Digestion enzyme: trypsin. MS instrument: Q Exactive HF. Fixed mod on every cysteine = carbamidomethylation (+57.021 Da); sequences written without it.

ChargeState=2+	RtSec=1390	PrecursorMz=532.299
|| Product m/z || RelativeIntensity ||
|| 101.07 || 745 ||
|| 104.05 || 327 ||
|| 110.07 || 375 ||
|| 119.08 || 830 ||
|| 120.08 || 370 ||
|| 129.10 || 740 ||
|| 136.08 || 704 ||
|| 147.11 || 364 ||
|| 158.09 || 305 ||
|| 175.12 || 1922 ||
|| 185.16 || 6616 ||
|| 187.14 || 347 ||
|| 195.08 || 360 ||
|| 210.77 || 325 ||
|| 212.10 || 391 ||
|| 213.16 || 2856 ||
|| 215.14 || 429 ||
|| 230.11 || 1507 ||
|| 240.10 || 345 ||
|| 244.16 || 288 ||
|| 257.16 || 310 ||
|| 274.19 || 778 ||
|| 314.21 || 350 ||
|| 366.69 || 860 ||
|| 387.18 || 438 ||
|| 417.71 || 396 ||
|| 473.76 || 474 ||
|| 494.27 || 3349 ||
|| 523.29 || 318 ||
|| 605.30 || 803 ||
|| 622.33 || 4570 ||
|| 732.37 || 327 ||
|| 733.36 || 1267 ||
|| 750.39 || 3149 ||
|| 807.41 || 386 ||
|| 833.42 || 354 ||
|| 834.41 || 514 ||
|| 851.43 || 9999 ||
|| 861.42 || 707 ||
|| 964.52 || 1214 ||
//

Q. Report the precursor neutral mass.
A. Multiplying (m/z − 1.00728) by 2 gives a neutral mass of 1062.583 Da.

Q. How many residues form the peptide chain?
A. 9 residues in total.

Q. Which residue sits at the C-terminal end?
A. Arginine, symbol R.

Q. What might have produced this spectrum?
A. VLTQQGYVR (confident)

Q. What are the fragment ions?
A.
m/z 175.12: y1
m/z 274.19: y2
m/z 494.27: y4
m/z 622.33: y5
m/z 750.39: y6
m/z 851.43: y7
m/z 964.52: y8
m/z 213.16: b2
m/z 314.21: b3
m/z 158.09: y1-NH3
m/z 257.16: y2-NH3
m/z 605.30: y5-NH3
m/z 733.36: y6-NH3
m/z 833.42: y7-H2O
m/z 834.41: y7-NH3
m/z 417.71: y7-NH3++
m/z 473.76: y8-H2O++
m/z 185.16: a2
m/z 523.29: prec-H2O++
m/z 187.14: int(LT-CO)
m/z 212.10: int(TQ-H2O)
m/z 215.14: int(LT)
m/z 230.11: int(TQ)
m/z 101.07: immonium Q
m/z 136.08: immonium Y

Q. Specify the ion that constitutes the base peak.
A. The identity of the m/z 851.43 peak is y7: the last 7 residues (TQQGYVR), charge 1+.

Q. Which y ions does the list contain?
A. y1, y2, y4, y5, y6, y7 and y8.

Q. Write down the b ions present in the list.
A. b2 and b3.

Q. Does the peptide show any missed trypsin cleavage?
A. None present.